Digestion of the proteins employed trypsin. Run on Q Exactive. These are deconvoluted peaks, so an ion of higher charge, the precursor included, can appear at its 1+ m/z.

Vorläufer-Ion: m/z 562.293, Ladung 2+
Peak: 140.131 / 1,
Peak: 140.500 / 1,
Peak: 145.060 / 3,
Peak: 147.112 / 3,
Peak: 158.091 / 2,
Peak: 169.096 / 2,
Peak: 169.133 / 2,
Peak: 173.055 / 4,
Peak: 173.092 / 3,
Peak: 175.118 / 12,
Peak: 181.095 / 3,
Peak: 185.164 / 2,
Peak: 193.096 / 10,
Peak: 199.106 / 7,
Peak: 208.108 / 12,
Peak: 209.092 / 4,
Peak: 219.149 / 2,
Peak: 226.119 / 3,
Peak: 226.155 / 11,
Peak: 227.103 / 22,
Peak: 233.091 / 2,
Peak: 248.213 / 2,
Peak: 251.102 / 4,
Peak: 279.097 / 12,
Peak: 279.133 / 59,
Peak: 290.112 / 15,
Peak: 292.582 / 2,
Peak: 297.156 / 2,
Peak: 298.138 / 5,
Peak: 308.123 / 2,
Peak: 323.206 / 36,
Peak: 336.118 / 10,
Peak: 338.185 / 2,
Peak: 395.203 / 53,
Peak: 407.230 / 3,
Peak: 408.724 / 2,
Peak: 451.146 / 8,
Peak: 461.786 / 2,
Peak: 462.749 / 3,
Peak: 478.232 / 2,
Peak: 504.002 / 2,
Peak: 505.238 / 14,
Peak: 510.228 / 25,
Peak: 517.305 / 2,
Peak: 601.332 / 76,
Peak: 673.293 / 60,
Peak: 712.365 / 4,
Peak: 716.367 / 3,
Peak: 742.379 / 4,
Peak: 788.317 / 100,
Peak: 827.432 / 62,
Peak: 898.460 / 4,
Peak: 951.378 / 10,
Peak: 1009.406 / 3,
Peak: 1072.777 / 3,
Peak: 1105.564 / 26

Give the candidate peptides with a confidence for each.
- QPAPEPPKPY [98%]

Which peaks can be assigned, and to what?
208.108 is b2-H2O | 209.092 is b2-NH3 | 226.119 is b2 | 279.133 is y2 | 297.156 is b3 | 298.138 is int. APE | 323.206 is int. PPK | 407.230 is y3 | 462.749 is b9-H2O(2+) | 505.238 is b5-H2O | 601.332 is y5 | 712.365 is y6-H2O | 827.432 is y7 | 898.460 is y8